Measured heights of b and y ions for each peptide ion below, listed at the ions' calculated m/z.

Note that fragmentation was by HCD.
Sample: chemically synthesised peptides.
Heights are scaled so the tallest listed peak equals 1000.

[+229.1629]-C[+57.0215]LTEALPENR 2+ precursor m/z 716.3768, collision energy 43
```text
(175.119; 1000) "y1";
(289.162; 810) "y2";
(390.201; 820) "b1";
(418.204; 60) "y3";
(503.285; 270) "b2";
(515.257; 470) "y4";
(604.333; 330) "b3";
(628.341; 60) "y5";
(699.378; 260) "y6";
(733.375; 920) "b4";
(804.412; 740) "b5";
(828.421; 60) "y7";
(917.496; 140) "b6";
(929.469; 140) "y8";
(1042.553; 80) "y9"
```

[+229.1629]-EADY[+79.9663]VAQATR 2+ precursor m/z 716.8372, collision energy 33
```text
(175.119; 640) "y1";
(276.167; 250) "y2";
(347.204; 470) "y3";
(359.213; 700) "b1";
(430.250; 290) "b2";
(475.262; 180) "y4";
(545.277; 1000) "b3";
(546.299; 220) "y5";
(645.368; 70) "y6";
(788.307; 260) "b4";
(887.375; 390) "b5";
(888.398; 770) "y7";
(958.412; 450) "b6";
(1003.424; 170) "y8";
(1074.462; 500) "y9";
(1086.471; 310) "b7";
(1157.508; 180) "b8"
```

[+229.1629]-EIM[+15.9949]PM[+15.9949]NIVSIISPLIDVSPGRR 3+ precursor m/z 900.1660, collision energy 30
```text
(175.119; 27) "y1";
(336.201; 297) "y6^2+";
(555.325; 54) "y10^2+";
(619.332; 54) "b3";
(899.506; 1000) "y8";
(1040.583; 27) "y19^2+";
(1109.643; 54) "y10";
(1196.675; 27) "y11"
```

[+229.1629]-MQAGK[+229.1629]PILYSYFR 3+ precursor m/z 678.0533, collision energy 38
```text
(175.119; 667) "y1";
(322.187; 83) "y2";
(361.211; 458) "b1";
(485.251; 83) "y3";
(487.797; 1000) "b5^2+";
(489.269; 375) "b2";
(536.323; 83) "b6^2+";
(560.306; 125) "b3";
(572.283; 125) "y4";
(592.865; 542) "b7^2+";
(617.328; 125) "b4";
(649.407; 625) "b8^2+";
(708.416; 42) "y9^2+";
(730.939; 333) "b9^2+";
(735.346; 208) "y5";
(736.927; 167) "y10^2+";
(772.445; 208) "y11^2+";
(774.455; 458) "b10^2+";
(836.475; 333) "y12^2+";
(848.430; 250) "y6";
(855.986; 83) "b11^2+";
(929.521; 167) "b12^2+";
(1058.567; 708) "y8"
```

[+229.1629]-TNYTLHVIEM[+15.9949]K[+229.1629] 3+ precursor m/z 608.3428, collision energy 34
```text
(331.218; 30) "b1";
(376.276; 230) "y1";
(445.261; 40) "b2";
(480.261; 1000) "b6^2+";
(501.286; 80) "y6^2+";
(523.311; 130) "y2";
(529.795; 320) "b7^2+";
(586.337; 80) "b8^2+";
(608.324; 500) "b3";
(650.859; 50) "b9^2+";
(652.354; 270) "y3";
(709.372; 290) "b4";
(765.438; 280) "y4";
(822.456; 880) "b5";
(864.506; 100) "y5";
(959.515; 70) "b6";
(1001.565; 20) "y6"
```

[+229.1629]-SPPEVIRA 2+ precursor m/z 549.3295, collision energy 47
```text
(246.156; 140) "y2";
(317.202; 740) "b1";
(342.706; 30) "y6^2+";
(359.240; 80) "y3";
(391.232; 20) "y7^2+";
(414.255; 110) "b2";
(458.309; 290) "y4";
(504.806; 20) "b7^2+";
(587.351; 60) "y5";
(640.350; 1000) "b4";
(684.404; 230) "y6";
(739.419; 230) "b5";
(781.457; 290) "y7"
```

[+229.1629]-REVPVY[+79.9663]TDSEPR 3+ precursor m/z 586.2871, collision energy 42
```text
(175.119; 260) "y1";
(193.639; 130) "b1^2+";
(258.161; 650) "b2^2+";
(272.172; 1000) "y2";
(307.695; 160) "b3^2+";
(356.221; 250) "b4^2+";
(386.271; 80) "b1";
(401.214; 20) "y3";
(405.755; 190) "b5^2+";
(488.246; 280) "y4";
(515.314; 120) "b2";
(527.270; 100) "b6^2+";
(572.240; 20) "y9^2+";
(577.794; 20) "b7^2+";
(603.273; 70) "y5";
(614.382; 130) "b3";
(635.308; 150) "b8^2+";
(678.824; 20) "b9^2+";
(704.321; 80) "y6";
(810.503; 30) "b5";
(947.351; 60) "y7";
(1046.419; 30) "y8";
(1143.472; 70) "y9"
```